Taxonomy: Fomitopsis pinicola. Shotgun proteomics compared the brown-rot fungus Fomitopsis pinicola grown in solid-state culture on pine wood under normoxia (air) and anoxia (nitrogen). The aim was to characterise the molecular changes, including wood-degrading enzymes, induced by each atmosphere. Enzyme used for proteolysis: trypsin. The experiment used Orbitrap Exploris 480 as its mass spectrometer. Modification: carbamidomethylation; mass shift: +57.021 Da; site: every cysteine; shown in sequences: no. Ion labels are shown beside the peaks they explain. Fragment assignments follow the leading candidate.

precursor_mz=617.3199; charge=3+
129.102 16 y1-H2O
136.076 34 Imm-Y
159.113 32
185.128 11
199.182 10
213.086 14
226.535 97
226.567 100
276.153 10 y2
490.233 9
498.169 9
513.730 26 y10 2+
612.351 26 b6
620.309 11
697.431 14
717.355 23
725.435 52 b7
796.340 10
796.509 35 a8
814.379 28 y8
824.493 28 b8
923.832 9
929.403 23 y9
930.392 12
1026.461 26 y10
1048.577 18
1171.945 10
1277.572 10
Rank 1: TRPISGLVPDGGGYGFEK (0.90)
Precursor mass error: +0.5 ppm; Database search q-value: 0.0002; From protein: Piwi domain-containing protein (FOMPIDRAFT_1111804, S8EIZ4); Position in protein: 133-150; Observed mass: 1848.938 Da; Residues whose order the peaks leave open: T1-G6, G11-F16, E17-K18